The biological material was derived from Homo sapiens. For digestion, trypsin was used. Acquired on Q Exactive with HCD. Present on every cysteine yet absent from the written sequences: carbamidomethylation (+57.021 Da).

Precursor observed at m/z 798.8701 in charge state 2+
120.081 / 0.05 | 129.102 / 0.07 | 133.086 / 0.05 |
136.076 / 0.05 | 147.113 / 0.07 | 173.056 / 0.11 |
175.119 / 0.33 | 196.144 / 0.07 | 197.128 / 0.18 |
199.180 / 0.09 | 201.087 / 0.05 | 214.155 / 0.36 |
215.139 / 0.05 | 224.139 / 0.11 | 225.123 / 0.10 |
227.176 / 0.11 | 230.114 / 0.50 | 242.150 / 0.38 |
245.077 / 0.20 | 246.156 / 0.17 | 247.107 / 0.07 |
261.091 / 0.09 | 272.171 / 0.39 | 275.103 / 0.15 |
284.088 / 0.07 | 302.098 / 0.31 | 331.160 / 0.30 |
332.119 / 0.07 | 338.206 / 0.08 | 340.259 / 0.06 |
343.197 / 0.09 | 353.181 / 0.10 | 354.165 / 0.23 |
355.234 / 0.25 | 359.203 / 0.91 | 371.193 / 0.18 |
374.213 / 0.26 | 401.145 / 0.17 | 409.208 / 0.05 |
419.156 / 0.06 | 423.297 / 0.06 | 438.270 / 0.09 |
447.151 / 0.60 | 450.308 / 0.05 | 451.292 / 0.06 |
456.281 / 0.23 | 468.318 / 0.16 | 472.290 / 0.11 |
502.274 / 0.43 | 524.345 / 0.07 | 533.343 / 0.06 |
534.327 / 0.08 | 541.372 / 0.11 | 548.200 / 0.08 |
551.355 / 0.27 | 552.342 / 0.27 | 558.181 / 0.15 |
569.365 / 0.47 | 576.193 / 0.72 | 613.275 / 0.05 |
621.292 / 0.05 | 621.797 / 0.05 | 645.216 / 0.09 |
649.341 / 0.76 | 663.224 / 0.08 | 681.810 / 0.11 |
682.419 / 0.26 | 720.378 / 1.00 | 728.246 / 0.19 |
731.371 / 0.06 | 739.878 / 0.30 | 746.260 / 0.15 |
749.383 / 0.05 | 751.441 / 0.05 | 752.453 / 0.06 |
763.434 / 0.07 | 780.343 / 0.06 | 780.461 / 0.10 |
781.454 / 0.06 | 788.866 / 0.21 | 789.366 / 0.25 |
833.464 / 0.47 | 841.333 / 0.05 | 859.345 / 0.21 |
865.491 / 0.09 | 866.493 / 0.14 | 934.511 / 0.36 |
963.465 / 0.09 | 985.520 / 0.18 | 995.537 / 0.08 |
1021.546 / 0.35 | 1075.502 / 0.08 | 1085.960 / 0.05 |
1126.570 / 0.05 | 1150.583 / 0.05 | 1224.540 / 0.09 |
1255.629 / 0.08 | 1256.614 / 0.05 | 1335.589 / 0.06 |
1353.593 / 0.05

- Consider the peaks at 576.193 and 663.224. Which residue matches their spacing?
  Gap: 87.031 | Match: serine (S) | Residue mass: 87.032

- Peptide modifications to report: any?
  Yes. Modification(s): cyclisation to pyroglutamate on the N-terminus.

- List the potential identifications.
  1. (pyro)-QYGDESTLAFQQAR (prob. 99%)

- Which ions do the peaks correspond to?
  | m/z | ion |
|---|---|
| 120.081 | F immonium |
| 136.076 | Y immonium |
| 175.119 | y(1) |
| 246.156 | y(2) |
| 247.107 | a(2) |
| 275.103 | b(2) |
| 284.088 | internal GDE-H2O |
| 302.098 | internal GDE |
| 374.213 | y(3) |
| 419.156 | a(4) |
| 447.151 | b(4) |
| 502.274 | y(4) |
| 548.200 | a(5) |
| 558.181 | b(5)-H2O |
| 576.193 | b(5) |
| 645.216 | b(6)-H2O |
| 649.341 | y(5) |
| 663.224 | b(6) |
| 720.378 | y(6) |
| 746.260 | b(7)-H2O |
| 833.464 | y(7) |
| 859.345 | b(8)-H2O |
| 934.511 | y(8) |
| 1021.546 | y(9) |
| 1150.583 | y(10) |